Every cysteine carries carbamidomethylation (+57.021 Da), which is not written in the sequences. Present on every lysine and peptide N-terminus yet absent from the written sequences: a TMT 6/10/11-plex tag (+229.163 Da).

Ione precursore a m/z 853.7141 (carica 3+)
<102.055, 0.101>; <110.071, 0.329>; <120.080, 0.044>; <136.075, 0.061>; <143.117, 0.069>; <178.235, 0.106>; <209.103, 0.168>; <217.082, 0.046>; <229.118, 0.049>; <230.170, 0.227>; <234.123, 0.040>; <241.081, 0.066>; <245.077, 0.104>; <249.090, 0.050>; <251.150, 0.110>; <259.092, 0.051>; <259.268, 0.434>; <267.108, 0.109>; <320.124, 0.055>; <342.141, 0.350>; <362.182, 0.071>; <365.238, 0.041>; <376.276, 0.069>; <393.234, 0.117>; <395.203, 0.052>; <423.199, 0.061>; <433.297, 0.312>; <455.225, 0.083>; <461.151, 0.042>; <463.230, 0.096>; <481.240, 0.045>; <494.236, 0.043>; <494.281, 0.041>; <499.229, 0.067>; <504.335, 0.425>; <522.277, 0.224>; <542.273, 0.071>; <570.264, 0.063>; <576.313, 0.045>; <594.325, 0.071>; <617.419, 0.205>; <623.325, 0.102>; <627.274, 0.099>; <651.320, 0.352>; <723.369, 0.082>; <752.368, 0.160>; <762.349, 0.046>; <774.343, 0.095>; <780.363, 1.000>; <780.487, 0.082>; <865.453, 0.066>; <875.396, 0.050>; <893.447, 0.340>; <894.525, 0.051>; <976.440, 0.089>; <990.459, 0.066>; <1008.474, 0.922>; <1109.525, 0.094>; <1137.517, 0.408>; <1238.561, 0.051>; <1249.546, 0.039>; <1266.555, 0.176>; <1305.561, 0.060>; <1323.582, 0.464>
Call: YEEELDEEGIM(+15.99)TTFGDLHAD
Match probability: 0.99
Also possible: none
Mods: oxidation on M11
Elemental formula: C107[13C]4H164N23[15N]O43S
Calculated mass: 2558.1209 Da
Bonds covered: 15 of 19
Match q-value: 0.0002
Taxon: Bacillus subtilis
Neutral mass: 2558.120 Da
Fragment assignments:
y3: 342.141
y4: 455.225
y6: 627.274
y7: 774.343
y8: 875.396
y9: 976.440
b1: 393.234
b2: 522.277
b3: 651.320
b4: 780.363
b5: 893.447
b6: 1008.474
b7: 1137.517
b8: 1266.555
b9: 1323.582
b4-H2O: 762.349
b6-H2O: 990.459
b9-H2O: 1305.561
a1: 365.238
a2: 494.281
a3: 623.325
a4: 752.368
a5: 865.453
a7: 1109.525
a8: 1238.561
int. HA: 209.103
int. DE-CO: 217.082
int. LD: 229.118
int. EE-H2O: 241.081
int. DE: 245.077
int. M(+15.99)T: 249.090
int. LH: 251.150
int. EE: 259.092
int. FGD: 320.124
int. GDLH: 423.199
imm(E): 102.055
imm(H): 110.071
imm(F): 120.080
imm(Y): 136.075
intact tag: 230.170

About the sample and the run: The sample material stems from Bacillus subtilis PY79. Sample details: strain: PY79; material: mature spores; extract: high pH reversed-phase peptide fraction; fraction: 1. Protease: trypsin. The experiment used Orbitrap Fusion as its mass spectrometer.